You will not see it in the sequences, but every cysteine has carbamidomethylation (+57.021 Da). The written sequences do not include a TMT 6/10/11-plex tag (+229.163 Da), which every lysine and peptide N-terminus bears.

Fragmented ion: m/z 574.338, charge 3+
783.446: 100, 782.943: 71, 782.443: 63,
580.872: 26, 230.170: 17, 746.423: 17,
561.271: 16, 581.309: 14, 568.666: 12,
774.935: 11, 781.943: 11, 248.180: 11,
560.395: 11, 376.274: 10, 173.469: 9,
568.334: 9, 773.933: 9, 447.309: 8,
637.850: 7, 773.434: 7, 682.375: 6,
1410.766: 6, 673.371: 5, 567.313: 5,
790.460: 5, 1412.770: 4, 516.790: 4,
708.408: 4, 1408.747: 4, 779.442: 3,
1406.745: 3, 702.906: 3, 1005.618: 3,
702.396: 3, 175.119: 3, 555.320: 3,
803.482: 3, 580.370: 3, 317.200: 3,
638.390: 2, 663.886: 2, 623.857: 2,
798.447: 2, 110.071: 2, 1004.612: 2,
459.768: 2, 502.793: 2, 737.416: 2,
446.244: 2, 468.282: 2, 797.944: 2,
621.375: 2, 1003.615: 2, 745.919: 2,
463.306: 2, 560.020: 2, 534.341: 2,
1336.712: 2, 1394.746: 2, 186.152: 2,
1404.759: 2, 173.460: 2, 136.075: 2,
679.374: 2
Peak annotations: y1+ 376.274, y2+ 447.309, y3+ 560.395, y5+ 803.482, y6++ 580.872, y7++ 638.390, y8++ 702.906, b1+ 317.200, b2+ 446.244, b3+ 561.271, b4++ 459.768, b5++ 516.790, b6++ 581.309, b7++ 637.850, b8++ 673.371, prec-H2O+++ 568.334, prec-NH3+++ 568.666, tag ion 230.170
Top candidate: SEDKNELAK
Confidence: confident
Alternative assignments: none found
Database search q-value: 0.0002; Protein match: 60S ribosomal protein L8 (CTHT_0042550, G0SAJ9); Measured neutral mass: 1719.992 Da; Residues the ladder does not order: none

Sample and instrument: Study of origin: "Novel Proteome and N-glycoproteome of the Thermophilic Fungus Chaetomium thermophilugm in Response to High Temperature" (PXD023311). The sample comes from Thermochaetoides thermophila. The sample: strain: CGMCC 3.17990; material: mycelium; medium: CCM medium; time: 3 days growth; temperature: 30, 50 and 55 °C mixed in one TMT set; fraction: 9. The digest was prepared with trypsin. The fragmentation method was HCD, and the measurements were made on Q Exactive Plus.